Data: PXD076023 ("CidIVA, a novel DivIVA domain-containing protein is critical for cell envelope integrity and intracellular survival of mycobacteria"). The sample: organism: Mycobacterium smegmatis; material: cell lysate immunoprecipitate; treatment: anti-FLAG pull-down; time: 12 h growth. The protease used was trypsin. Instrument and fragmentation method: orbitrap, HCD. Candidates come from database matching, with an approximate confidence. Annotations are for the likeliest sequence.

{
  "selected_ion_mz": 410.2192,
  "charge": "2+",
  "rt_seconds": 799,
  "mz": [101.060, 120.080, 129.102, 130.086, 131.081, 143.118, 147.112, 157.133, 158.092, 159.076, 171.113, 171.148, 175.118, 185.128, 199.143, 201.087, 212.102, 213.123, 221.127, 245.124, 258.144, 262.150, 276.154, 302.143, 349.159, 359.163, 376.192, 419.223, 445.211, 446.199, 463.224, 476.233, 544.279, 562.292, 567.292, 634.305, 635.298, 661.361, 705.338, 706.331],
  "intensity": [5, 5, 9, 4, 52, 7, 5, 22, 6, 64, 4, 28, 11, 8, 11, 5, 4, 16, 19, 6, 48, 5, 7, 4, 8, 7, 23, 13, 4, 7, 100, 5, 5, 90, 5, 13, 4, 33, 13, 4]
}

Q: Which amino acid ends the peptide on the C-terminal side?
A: R, arginine.

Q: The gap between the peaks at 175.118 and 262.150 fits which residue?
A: The peaks are 87.032 apart, matching serine (S) with residue mass 87.032.

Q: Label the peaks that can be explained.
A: 175.118 y1 +R | 262.150 y2 +S | 376.192 y4 +GG | 463.224 y5 +S | 562.292 y6 +V | 661.361 y7 +V | 159.076 b2 +SA | 258.144 b3 +V | 158.092 y1-NH3 | 245.124 y2-NH3 | 302.143 y3-NH3 | 359.163 y4-NH3 | 445.211 y5-H2O | 446.199 y5-NH3 | 544.279 y6-H2O | 131.081 a2 | 143.118 int(AV-CO) | 171.113 int(AV) | 171.148 int(VV-CO) | 199.143 int(VV)

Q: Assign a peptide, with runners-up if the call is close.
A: SAVVSGGSR
Confidence: near certain, 99%

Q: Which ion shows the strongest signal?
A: m/z 463.224 is assigned as y5, that is, the last 5 residues (SGGSR), charge 1+.

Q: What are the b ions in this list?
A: b2 and b3.

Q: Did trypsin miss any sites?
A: No.

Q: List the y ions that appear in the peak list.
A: y1, y2, y4, y5, y6 and y7.